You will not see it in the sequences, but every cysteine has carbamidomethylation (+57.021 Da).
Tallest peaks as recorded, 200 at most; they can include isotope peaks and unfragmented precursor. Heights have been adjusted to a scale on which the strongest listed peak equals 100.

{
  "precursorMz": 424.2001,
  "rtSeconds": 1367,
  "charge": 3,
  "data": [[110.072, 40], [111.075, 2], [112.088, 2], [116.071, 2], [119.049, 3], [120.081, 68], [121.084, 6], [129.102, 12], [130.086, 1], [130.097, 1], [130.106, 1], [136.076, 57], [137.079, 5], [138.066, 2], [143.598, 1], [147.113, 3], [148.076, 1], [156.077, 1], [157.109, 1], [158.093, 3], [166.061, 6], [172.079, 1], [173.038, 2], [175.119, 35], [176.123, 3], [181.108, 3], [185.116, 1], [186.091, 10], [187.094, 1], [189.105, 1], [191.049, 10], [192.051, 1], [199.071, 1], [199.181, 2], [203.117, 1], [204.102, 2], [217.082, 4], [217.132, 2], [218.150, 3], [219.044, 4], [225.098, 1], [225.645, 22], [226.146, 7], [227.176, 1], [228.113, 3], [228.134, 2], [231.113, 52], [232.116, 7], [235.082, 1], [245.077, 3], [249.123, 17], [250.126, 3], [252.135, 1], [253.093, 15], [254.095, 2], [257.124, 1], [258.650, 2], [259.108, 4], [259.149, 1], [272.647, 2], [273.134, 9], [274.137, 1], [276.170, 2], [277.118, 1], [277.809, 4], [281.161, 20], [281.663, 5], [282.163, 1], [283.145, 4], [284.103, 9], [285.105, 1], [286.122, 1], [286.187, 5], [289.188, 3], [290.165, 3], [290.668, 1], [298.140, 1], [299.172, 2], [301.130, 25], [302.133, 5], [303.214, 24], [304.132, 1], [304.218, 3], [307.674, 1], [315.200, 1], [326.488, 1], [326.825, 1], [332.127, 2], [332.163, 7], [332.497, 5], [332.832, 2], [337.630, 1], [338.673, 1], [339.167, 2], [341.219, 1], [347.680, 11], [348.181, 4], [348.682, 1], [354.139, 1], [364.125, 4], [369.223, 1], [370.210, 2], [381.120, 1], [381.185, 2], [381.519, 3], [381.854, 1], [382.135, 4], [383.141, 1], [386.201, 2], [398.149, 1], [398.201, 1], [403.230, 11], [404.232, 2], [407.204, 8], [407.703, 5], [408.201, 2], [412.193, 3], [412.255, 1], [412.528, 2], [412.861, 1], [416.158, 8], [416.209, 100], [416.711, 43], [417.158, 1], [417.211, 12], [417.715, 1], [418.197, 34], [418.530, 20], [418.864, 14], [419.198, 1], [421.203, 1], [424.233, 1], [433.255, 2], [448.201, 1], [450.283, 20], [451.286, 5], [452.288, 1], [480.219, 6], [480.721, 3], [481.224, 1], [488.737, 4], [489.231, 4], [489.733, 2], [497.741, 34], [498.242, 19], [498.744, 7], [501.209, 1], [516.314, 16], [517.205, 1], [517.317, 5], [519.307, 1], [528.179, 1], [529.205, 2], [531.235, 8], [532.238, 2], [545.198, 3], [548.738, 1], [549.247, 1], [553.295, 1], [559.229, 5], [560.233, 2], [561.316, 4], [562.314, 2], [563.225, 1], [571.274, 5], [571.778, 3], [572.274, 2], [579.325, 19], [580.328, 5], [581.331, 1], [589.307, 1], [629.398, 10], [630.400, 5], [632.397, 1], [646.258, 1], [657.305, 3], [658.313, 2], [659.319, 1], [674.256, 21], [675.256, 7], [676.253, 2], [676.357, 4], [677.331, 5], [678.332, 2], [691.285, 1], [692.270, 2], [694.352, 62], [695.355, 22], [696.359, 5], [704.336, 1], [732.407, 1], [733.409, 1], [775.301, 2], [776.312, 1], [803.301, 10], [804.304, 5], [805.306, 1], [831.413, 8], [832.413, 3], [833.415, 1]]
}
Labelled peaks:
110.072,imm(H)
111.075,imm(H) 13C
112.088,imm(R-NH3)
120.081,imm(F)
121.084,imm(F) 13C
136.076,imm(Y)
137.079,imm(Y) 13C
143.598,y2-NH3²⁺
157.109,y1-H2O
158.093,y1-NH3
175.119,y1
176.123,y1 13C
217.082,DE-CO internal
217.132,y3-NH3²⁺
225.098,HD-CO internal
225.645,y3²⁺
226.146,y3²⁺ 13C
245.077,DE internal
249.123,a2
250.126,a2 13C
253.093,HD internal
254.095,HD internal 13C
259.108,b2-H2O
273.134,YH-CO internal
274.137,YH-CO internal 13C
276.170,FK internal
277.118,b2
277.809,y6³⁺
281.161,y4-H2O²⁺
281.663,y4-H2O²⁺ 13C
282.163,y4-H2O²⁺ 13C2
286.187,y2-NH3
290.165,y4²⁺
290.668,y4²⁺ 13C
301.130,YH internal
302.133,YH internal 13C
303.214,y2
304.218,y2 13C
332.163,y7³⁺
332.497,y7³⁺ 13C
332.832,y7³⁺ 13C2
337.630,b5-H2O²⁺
338.673,y5-H2O²⁺
339.167,y5-NH3²⁺
347.680,y5²⁺
348.181,y5²⁺ 13C
348.682,y5²⁺ 13C2
364.125,HDE-H2O internal
381.185,y8³⁺
381.519,y8³⁺ 13C
381.854,y8³⁺ 13C2
382.135,HDE internal
383.141,HDE internal 13C
407.204,y6-H2O²⁺
407.703,y6-H2O²⁺ 13C
408.201,y6-H2O²⁺ 13C2
416.158,YHD internal
416.209,y6²⁺
416.711,y6²⁺ 13C
417.158,YHD internal 13C
417.211,y6²⁺ 13C2
417.715,y6²⁺ 13C3
418.197,precursor-H2O³⁺
418.530,precursor-H2O³⁺ 13C
418.864,precursor-H2O³⁺ 13C2
419.198,precursor-H2O³⁺ 13C3
433.255,y3-NH3
448.201,FYH internal
450.283,y3
451.286,y3 13C
452.288,y3 13C2
488.737,y7-H2O²⁺
489.231,y7-NH3²⁺
489.733,y7-NH3²⁺ 13C
497.741,y7²⁺
498.242,y7²⁺ 13C
498.744,y7²⁺ 13C2
529.205,HDEF internal
545.198,YHDE internal
548.738,b8²⁺
559.229,b4-H2O
560.233,b4-H2O 13C
561.316,y4-H2O
562.314,y4-H2O 13C
563.225,FYHD internal
571.274,y8²⁺
571.778,y8²⁺ 13C
572.274,y8²⁺ 13C2
579.325,y4
580.328,y4 13C
581.331,y4 13C2
674.256,b5-H2O
675.256,b5-H2O 13C
676.253,b5-H2O 13C2
677.331,y5-NH3
678.332,y5-NH3 13C
692.270,b5
694.352,y5
695.355,y5 13C
696.359,y5 13C2
803.301,b6-H2O
804.304,b6-H2O 13C
805.306,b6-H2O 13C2
831.413,y6
832.413,y6 13C
833.415,y6 13C2
Best candidate: EFYHDEFKR - 0.99
Modifications: none
Chemical formula: C59H79N15O17
Explained intensity: 78%
Taxon: Homo sapiens
Measured neutral mass: 1269.578 Da

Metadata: Sample from Homo sapiens. Frag. method: HCD.